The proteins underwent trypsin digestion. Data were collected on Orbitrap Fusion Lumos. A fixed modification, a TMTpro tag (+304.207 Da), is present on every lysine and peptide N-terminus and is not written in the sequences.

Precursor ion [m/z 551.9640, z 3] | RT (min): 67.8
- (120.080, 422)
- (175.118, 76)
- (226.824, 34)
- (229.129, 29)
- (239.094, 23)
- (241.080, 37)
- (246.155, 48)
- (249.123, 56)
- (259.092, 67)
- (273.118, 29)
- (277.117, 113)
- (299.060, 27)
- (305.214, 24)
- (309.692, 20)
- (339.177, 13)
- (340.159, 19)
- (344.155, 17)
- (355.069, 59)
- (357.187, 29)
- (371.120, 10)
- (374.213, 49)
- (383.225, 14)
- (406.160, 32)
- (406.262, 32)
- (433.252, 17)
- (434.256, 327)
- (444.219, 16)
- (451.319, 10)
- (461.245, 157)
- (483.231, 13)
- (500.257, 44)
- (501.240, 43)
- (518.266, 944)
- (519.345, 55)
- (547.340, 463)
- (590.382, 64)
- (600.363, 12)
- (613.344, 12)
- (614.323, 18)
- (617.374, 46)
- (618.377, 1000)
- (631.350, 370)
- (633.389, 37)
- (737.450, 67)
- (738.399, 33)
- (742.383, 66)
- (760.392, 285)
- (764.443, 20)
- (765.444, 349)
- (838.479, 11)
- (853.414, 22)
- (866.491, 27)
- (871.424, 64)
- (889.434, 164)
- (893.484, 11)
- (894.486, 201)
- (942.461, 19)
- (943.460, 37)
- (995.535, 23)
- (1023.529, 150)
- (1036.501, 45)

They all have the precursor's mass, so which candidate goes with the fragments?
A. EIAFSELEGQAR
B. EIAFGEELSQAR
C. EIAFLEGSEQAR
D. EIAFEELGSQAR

Answer: D (EIAFEELGSQAR). Series b and y, matched ions: 9 for A, 10 for B, 9 for C and 15 for D.

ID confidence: high, 99%
Ion assignments: 175.118 (y1), 246.155 (y2), 374.213 (y3), 461.245 (y4), 518.266 (y5), 631.350 (y6), 760.392 (y7), 889.434 (y8), 1036.501 (y9), 434.256 (b1), 547.340 (b2), 618.377 (b3), 765.444 (b4), 894.486 (b5), 1023.529 (b6), 229.129 (y2-NH3), 357.187 (y3-NH3), 444.219 (y4-NH3), 500.257 (y5-H2O), 501.240 (y5-NH3), 613.344 (y6-H2O), 614.323 (y6-NH3), 742.383 (y7-H2O), 871.424 (y8-H2O), 600.363 (b3-H2O), 406.262 (a1), 519.345 (a2), 590.382 (a3), 737.450 (a4), 866.491 (a5), 995.535 (a6), 241.080 (int(EE-H2O)), 249.123 (int(FE-CO)), 259.092 (int(EE)), 273.118 (int(GSQ)), 277.117 (int(FE)), 344.155 (int(GSQA)), 406.160 (int(FEE)), 120.080 (Imm-F), 305.214 (cleaved tag)